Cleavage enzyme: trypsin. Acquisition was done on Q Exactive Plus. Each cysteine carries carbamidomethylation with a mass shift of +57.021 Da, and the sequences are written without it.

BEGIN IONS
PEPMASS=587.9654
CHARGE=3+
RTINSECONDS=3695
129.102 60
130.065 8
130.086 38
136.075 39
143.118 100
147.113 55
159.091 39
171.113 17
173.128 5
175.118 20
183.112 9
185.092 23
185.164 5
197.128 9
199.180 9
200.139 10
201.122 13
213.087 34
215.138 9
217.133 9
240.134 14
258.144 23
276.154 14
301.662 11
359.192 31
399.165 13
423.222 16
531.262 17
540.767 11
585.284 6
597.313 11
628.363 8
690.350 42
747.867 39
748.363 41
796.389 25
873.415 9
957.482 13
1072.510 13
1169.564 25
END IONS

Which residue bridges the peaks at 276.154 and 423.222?
The step is 147.068; phenylalanine (F) has residue mass 147.068 and matches it.

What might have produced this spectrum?
GLPDWLVRDSAEFEK (prob. 99%)

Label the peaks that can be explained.
129.10 is y1-18; 130.09 is y1-17; 143.12 is a2; 147.11 is y1; 159.09 is imm(W); 171.11 is b2; 185.09 is PD-28 internal; 213.09 is PD internal; 258.14 is y2-18; 276.15 is y2; 399.17 is PDW internal; 423.22 is y3; 531.26 is y13^3; 540.77 is y9^2; 597.31 is y10^2; 690.35 is y11^2; 747.87 is y12^2; 748.36 is y12^2 iso1; 796.39 is y13^2